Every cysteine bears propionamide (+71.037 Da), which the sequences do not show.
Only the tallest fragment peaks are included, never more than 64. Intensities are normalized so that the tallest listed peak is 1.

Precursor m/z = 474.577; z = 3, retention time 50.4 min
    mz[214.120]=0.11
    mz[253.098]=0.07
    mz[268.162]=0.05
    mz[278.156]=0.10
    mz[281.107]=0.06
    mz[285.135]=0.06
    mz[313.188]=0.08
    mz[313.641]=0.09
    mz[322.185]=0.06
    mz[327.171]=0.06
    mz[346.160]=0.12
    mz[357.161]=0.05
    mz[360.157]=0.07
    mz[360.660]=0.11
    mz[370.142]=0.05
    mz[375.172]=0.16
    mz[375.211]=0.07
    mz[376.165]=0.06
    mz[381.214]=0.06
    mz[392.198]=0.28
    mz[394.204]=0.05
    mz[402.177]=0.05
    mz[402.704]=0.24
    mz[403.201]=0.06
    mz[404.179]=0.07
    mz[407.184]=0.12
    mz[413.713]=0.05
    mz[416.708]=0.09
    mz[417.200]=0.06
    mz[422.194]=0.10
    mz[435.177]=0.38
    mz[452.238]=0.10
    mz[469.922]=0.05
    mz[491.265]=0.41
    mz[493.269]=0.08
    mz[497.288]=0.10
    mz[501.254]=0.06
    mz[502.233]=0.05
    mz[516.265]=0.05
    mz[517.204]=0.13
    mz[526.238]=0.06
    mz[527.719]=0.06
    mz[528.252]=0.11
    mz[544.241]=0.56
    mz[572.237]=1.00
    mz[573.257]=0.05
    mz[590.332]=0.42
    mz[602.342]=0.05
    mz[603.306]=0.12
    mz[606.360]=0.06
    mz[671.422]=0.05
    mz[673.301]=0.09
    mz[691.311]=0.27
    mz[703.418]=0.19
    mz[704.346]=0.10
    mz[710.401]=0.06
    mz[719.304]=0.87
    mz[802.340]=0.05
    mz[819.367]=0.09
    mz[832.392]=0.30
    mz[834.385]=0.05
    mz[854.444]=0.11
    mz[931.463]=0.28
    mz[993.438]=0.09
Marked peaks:
572.237	b(4)
719.304	b(5)
544.241	a(4)
590.332	y(5)
491.265	y(4)
435.177	b(3)
832.392	b(6)
392.198	y(3)
931.463	b(7)
691.311	a(5)
703.418	y(6)
375.172	y(3)-NH3
407.184	a(3)
214.120	internal VN
278.156	y(2)
497.288	internal HFLV
422.194	internal HHF
313.188	internal VVN
360.157	b(5)++
285.135	internal HF
Candidates:
1. (-18.01)-EWHHFLVVNMK | 75%

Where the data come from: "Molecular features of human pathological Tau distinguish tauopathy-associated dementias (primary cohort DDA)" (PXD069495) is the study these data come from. Sample origin: Homo sapiens. Sample details: material: cerebral cortex; clinical group: Alzheimer disease; extract: sarkosyl-insoluble fraction. The peptides come from proteins digested with trypsin. Note that the instrument was timsTOF Pro.